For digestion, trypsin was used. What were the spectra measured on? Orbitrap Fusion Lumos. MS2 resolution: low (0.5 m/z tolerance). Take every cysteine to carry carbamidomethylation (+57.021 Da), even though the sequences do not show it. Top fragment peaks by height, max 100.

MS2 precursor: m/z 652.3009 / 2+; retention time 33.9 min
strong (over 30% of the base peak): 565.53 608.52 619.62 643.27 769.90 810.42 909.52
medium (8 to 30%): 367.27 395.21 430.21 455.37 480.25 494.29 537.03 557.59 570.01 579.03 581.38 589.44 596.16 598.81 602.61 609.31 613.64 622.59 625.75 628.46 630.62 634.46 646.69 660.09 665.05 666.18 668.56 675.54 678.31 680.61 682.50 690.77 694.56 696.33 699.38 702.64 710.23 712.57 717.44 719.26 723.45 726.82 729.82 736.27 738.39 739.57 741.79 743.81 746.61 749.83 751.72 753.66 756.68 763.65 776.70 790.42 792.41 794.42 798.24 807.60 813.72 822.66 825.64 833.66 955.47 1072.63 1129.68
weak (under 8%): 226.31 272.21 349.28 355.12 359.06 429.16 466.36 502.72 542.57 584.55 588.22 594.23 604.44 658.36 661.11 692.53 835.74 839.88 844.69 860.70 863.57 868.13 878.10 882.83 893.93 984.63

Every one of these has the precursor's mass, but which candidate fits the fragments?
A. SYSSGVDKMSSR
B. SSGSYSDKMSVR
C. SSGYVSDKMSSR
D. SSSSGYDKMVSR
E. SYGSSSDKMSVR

Answer: C
How many b and y ions does each candidate match? 10 for A, 6 for B, 16 for C, 5 for D and 7 for E.

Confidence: 99%
Labelled peaks: 349.28 y3+, 367.27 a4+, 395.21 b4+, 455.37 y8++, 466.36 a5+, 480.25 y4+, 494.29 b5+, 537.03 y9++, 565.53 y10++ or b11++, 581.38 b6+, 608.52 y5+, 643.27 p-H2O++, 696.33 b7+, 723.45 y6+, 792.41 y7-H2O+, 810.42 y7+, 909.52 y8+, 955.47 b9+, 1072.63 y9+, 1129.68 y10+ or b11+